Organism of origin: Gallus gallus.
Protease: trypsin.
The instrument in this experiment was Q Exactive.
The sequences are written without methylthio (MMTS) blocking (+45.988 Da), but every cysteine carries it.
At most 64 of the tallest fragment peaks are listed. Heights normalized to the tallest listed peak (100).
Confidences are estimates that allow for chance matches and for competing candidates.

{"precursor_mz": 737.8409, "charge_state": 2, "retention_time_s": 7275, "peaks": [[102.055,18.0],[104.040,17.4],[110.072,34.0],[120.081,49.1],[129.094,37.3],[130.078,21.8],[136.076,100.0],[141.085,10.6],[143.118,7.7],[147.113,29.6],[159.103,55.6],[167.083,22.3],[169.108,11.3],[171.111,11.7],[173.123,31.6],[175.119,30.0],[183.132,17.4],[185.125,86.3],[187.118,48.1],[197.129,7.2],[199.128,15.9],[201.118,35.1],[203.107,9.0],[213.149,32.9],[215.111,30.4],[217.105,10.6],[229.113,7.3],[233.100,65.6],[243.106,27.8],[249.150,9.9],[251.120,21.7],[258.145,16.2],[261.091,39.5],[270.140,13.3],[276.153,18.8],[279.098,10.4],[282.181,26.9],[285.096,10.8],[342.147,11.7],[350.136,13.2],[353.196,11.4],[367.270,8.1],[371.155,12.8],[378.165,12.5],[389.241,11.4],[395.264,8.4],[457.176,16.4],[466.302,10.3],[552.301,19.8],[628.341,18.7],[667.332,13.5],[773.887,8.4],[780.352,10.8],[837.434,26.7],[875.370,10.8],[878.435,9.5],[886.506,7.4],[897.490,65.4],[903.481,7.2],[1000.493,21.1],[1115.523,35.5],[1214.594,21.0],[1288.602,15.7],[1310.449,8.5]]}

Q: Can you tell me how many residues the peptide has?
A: Number of residues: 12.

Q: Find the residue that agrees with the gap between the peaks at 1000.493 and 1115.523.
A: Measured gap 115.030 versus residue mass 115.027: a match to aspartate (D).

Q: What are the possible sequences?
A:
1. EMVDYVADYLEK (confident, 99%)

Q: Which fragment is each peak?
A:
102.055 a1
136.076 immonium Y
147.113 y1
233.100 a2
258.145 y2-H2O
261.091 b2
276.153 y2
342.147 b3-H2O
350.136 int. ADY
378.165 int. VDY
389.241 y3
457.176 b4-H2O
552.301 y4
667.332 y5
837.434 y7
1000.493 y8
1115.523 y9
1214.594 y10

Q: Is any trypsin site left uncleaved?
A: The peptide contains none.

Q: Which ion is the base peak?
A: The ion immonium Y accounts for m/z 136.076: the immonium ion of tyrosine.

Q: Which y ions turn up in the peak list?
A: y1, y2, y3, y4, y5, y7, y8, y9 and y10.